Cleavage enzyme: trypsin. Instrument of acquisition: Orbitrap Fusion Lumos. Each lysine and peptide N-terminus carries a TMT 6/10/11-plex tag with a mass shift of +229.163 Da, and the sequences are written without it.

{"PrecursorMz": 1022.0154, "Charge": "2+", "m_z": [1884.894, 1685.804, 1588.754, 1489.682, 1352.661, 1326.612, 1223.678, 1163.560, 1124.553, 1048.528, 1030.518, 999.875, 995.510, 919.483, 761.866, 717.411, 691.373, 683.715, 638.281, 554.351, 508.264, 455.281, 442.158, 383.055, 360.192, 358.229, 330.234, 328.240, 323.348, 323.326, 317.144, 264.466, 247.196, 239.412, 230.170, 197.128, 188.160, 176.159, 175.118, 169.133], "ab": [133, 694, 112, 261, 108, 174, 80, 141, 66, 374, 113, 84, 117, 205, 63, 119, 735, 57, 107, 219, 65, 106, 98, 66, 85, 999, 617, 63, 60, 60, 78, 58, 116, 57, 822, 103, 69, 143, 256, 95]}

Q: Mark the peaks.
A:
int PV-CO 169.133
y1 175.118
int PV 197.128
tag ion 230.170
int ATSG 317.144
a1 330.234
b1 358.229
int PVY 360.192
int YYD 442.158
b2 455.281
b3 554.351
int PVYYD 638.281
y7 691.373
b4 717.411
y9 919.483
b6 995.510
y10-H2O 1030.518
y10 1048.528
b7 1124.553
y11 1163.560
y12 1326.612
b9 1352.661
y13 1489.682
y14 1588.754
y15 1685.804

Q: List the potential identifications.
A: QPVYYDELDATSGSLR
Confidence in the match: very high

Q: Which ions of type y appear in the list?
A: y1, y7, y9, y10, y11, y12, y13, y14 and y15.

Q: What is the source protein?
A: Pleckstrin homology domain containing A6 (PLEKHA6, A0A8P0NBR5), residues 558 to 573; the same sequence is also encoded elsewhere (other genes: 12).

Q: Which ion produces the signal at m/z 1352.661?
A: That peak, m/z 1352.661, is b9: the first 9 residues (QPVYYDELD), charge 1+.